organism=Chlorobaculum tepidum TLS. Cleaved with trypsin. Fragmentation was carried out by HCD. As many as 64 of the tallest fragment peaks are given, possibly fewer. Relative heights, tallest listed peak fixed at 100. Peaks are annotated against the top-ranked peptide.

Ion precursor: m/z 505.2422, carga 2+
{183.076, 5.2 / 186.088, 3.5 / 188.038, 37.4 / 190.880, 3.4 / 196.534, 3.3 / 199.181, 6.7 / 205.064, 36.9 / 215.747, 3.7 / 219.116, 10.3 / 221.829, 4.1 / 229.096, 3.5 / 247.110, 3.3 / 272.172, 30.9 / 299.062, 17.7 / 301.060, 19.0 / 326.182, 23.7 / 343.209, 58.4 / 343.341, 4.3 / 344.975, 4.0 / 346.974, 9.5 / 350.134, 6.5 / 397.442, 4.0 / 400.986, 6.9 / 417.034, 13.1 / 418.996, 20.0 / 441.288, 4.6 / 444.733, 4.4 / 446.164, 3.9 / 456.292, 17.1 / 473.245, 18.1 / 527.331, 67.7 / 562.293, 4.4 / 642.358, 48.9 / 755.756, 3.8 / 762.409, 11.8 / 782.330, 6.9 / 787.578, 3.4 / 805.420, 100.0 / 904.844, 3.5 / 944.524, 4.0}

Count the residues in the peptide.
Number of residues: 9.

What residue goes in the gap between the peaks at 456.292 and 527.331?
A difference of 71.039 is observed; it matches alanine (A), residue mass 71.037.

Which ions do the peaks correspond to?
ion	m/z
y3	343.209
y4	456.292
y5	527.331
y6	642.358
y7	805.420
b2	205.064
y3-NH3	326.182
parent-CH4SO++	473.245
int YDA	350.134

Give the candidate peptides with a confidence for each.
GM[Oxidation]YDAIPAR, 99%

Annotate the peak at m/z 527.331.
The ion observed at m/z 527.331 is y5. It represents the last 5 residues (AIPAR), charge 1+.

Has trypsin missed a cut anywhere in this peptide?
Count: 0.

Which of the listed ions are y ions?
y3, y4, y5, y6 and y7.